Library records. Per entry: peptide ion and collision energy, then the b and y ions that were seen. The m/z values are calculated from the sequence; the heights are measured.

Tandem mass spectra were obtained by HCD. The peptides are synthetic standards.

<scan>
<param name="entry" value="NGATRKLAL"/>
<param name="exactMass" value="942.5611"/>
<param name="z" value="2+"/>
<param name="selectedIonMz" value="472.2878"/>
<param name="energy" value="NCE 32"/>
<mz_values>132.102 172.072 203.139 243.109 300.713 314.680 316.223 344.156 351.237 371.222 386.756 406.741 415.266 444.318 500.258 600.419 628.353 701.467 741.437 772.504 812.474 829.525</mz_values>
<intensity_values>48 58 69 31 1 3 1 3 9 57 27 54 100 7 16 15 49 85 34 44 15 52</intensity_values>
<label>"y1" "b2" "y2" "b3" "y5++" "b6++" "y3" "b4" "y6++" "b7++" "y7++" "b8++" "y8++" "y4" "b5" "y5" "b6" "y6" "b7" "y7" "b8" "y8"</label>
</scan>

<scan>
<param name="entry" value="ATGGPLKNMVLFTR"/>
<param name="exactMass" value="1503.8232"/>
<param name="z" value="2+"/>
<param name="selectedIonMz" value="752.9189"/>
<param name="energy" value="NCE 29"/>
<mz_values>173.092 175.119 276.167 287.135 384.188 423.235 497.272 504.787 536.319 609.855 625.367 635.388 638.366 666.876 717.400 739.410 766.428 870.450 880.471 969.519 1008.566 1082.603 1121.650 1218.703 1332.746</mz_values>
<intensity_values>10 21 13 7 3 17 10 12 22 38 8 12 32 79 41 2 26 3 100 7 45 7 10 22 13</intensity_values>
<label>"b2" "y1" "y2" "b4" "b5" "y3" "b6" "y8++" "y4" "y10++" "b7" "y5" "y11++" "y12++" "y13++" "b8" "y6" "b9" "y7" "b10" "y8" "b11" "y9" "y10" "y12"</label>
</scan>

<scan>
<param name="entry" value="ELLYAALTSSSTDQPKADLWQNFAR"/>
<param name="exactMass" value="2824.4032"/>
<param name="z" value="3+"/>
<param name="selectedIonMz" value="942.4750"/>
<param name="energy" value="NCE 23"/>
<mz_values>175.119 243.134 356.218 519.281 590.318 661.356 673.354 737.383 774.440 794.897 821.405 845.421 875.487 888.937 888.954 932.453 934.489 975.969 1026.493 1083.035 1118.553 1154.072 1235.604 1292.146 1345.701</mz_values>
<intensity_values>6 51 36 14 14 21 12 3 11 5 3 8 9 13 13 28 15 61 100 70 86 77 48 16 7</intensity_values>
<label>"y1" "b2" "b3" "b4" "b5" "b6" "y11++" "y12++" "b7" "y13++" "y6" "y14++" "b8" "y15++" "b17++" "y16++" "y7" "y17++" "y18++" "y19++" "y20++" "y21++" "y22++" "y23++" "y11"</label>
</scan>

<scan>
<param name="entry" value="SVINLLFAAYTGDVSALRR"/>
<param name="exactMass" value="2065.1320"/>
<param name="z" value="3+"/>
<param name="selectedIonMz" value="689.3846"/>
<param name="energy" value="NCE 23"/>
<mz_values>175.119 187.108 300.192 351.224 414.235 487.773 527.319 569.304 604.823 640.341 701.442 713.875 770.418 787.471 826.960 858.508 883.981 929.545 940.523 946.517</mz_values>
<intensity_values>1 28 11 1 10 1 16 6 14 28 2 95 100 2 36 1 78 1 77 5</intensity_values>
<label>"y1" "b2" "b3" "y6++" "b4" "y9++" "b5" "y10++" "y11++" "y12++" "y6" "y13++" "y14++" "b7" "y15++" "b8" "y16++" "b9" "y17++" "b18++"</label>
</scan>

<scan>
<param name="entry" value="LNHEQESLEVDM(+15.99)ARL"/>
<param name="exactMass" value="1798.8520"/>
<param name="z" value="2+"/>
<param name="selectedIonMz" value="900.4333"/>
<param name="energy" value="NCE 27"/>
<mz_values>228.134 288.203 359.240 365.193 476.230 494.236 506.276 621.302 622.294 720.371 751.337 786.870 834.886 838.369 843.891 849.413 951.453 962.498 1049.530 1080.496 1178.572 1179.564 1294.591 1306.631 1435.673 1441.626 1572.732</mz_values>
<intensity_values>2 3 4 32 2 30 16 15 17 13 18 100 9 7 26 23 5 10 23 9 21 13 7 29 22 1 3</intensity_values>
<label>"b2" "y2" "y3" "b3" "b8++" "b4" "y4" "y5" "b5" "y6" "b6" "y13++" "b14++" "b7" "y14++" "y7" "b8" "y8" "y9" "b9" "y10" "b10" "b11" "y11" "y12" "b12" "y13"</label>
</scan>

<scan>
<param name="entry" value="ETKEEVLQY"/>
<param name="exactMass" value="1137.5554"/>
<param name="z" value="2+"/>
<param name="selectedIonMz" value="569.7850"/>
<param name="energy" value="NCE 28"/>
<mz_values>182.081 231.098 310.140 358.677 359.193 415.219 423.224 479.248 488.235 617.278 716.346 829.430 908.472 957.489 1009.520</mz_values>
<intensity_values>100 5 46 4 3 10 12 7 6 17 67 65 10 29 3</intensity_values>
<label>"y1" "b2" "y2" "b6++" "b3" "b7++" "y3" "b8++" "b4" "b5" "b6" "b7" "y7" "b8" "y8"</label>
</scan>

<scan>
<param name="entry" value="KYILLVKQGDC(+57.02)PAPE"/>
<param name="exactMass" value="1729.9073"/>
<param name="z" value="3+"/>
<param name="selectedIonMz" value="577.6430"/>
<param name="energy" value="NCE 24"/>
<mz_values>148.060 245.113 292.166 316.150 405.250 413.203 518.334 579.848 631.418 659.863 708.389 730.486 743.908 792.434 858.581 873.341 1158.688 1318.719</mz_values>
<intensity_values>4 100 1 1 4 1 4 2 8 14 2 14 52 2 1 1 1 1</intensity_values>
<label>"y1" "y2" "b2" "y3" "b3" "y4" "b4" "b10++" "b5" "b11++" "b12++" "b6" "b13++" "b14++" "b7" "y8" "b10" "b11"</label>
</scan>

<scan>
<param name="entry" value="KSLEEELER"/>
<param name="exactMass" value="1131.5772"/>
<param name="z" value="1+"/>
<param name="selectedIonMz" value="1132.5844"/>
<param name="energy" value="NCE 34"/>
<mz_values>175.119 216.134 304.162 329.218 417.246 458.261 546.288 587.304 675.331 716.346 804.373 829.430 917.457 958.473 1004.490</mz_values>
<intensity_values>100 3 16 6 59 14 66 19 69 36 8 30 9 47 13</intensity_values>
<label>"y1" "b2" "y2" "b3" "y3" "b4" "y4" "b5" "y5" "b6" "y6" "b7" "y7" "b8" "y8"</label>
</scan>

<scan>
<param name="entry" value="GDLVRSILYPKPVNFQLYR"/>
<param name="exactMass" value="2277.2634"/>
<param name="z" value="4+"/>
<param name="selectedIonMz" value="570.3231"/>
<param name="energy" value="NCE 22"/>
<mz_values>173.056 175.119 226.137 271.158 286.140 290.166 338.182 363.700 371.216 385.208 420.722 421.240 427.758 451.266 470.256 475.594 509.290 518.300 518.782 541.309 567.323 579.325 582.830 610.009 628.341 631.356 632.028 647.703 665.051 702.746 712.888 719.924 726.393 741.425 769.430 776.946 840.436 850.480 854.509 914.509 1017.573 1036.557</mz_values>
<intensity_values>7 6 3 1 6 5 33 25 16 1 1 11 22 100 2 4 24 5 5 3 8 43 4 2 8 98 6 1 22 31 54 14 22 27 40 83 2 16 52 8 25 12</intensity_values>
<label>"b2" "y1" "y3++" "b5++" "b3" "y4++" "y2" "y5++" "b7++" "b4" "y6++" "y10+++" "b8++" "y3" "y7++" "y11+++" "b9++" "b14+++" "y8++" "b5" "b15+++" "y4" "y9++" "b16+++" "b6" "y10++" "y15+++" "b17+++" "y16+++" "y17+++" "y11++" "b13++" "y5" "b7" "y12++" "b14++" "y6" "b15++" "b8" "b16++" "b9" "y8"</label>
</scan>

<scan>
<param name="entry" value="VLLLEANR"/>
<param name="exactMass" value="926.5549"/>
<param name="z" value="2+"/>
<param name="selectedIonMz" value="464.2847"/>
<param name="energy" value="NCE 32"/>
<mz_values>175.119 213.160 289.162 301.666 326.244 358.208 360.199 414.751 439.328 489.242 602.326 715.410 828.494</mz_values>
<intensity_values>7 62 2 2 11 1 20 1 1 48 69 100 12</intensity_values>
<label>"y1" "b2" "y2" "y5++" "b3" "y6++" "y3" "y7++" "b4" "y4" "y5" "y6" "y7"</label>
</scan>

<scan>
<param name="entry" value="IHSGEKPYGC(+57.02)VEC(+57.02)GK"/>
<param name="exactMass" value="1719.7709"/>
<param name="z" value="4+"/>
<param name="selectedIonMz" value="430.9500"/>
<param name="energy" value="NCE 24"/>
<mz_values>147.113 204.134 251.150 338.182 364.165 456.732 485.243 493.208 524.246 565.258 592.276 599.273 614.793</mz_values>
<intensity_values>11 24 43 5 56 7 27 78 12 100 21 7 18</intensity_values>
<label>"y1" "y2" "b2" "b3" "y3" "b8++" "b9++" "y4" "b5" "b10++" "y5" "y10++" "b11++"</label>
</scan>

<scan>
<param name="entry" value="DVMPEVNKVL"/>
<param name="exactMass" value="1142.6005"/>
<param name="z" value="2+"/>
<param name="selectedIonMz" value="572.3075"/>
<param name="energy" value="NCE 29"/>
<mz_values>132.102 215.103 231.170 346.143 359.265 399.740 457.226 465.260 473.308 671.307 701.419 798.472 913.445 929.512 1012.513</mz_values>
<intensity_values>39 90 10 17 4 97 5 37 8 4 7 100 6 13 12</intensity_values>
<label>"y1" "b2" "y2" "b3" "y3" "y7++" "b8++" "y8++" "y4" "b6" "y6" "y7" "b8" "y8" "b9"</label>
</scan>

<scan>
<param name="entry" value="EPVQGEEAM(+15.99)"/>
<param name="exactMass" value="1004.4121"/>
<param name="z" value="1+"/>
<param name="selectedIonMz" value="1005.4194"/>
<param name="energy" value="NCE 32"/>
<mz_values>166.053 237.090 454.230 511.251 552.197 640.294 680.256</mz_values>
<intensity_values>73 100 29 29 28 42 35</intensity_values>
<label>"y1" "y2" "b4" "b5" "y5" "b6" "y6"</label>
</scan>

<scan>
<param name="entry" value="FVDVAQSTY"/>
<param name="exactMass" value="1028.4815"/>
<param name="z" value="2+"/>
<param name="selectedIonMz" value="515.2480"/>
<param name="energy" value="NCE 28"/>
<mz_values>182.081 247.144 283.129 362.171 370.161 461.239 498.219 532.277 569.257 660.335</mz_values>
<intensity_values>100 15 15 16 8 9 2 11 2 7</intensity_values>
<label>"y1" "b2" "y2" "b3" "y3" "b4" "y4" "b5" "y5" "b6"</label>
</scan>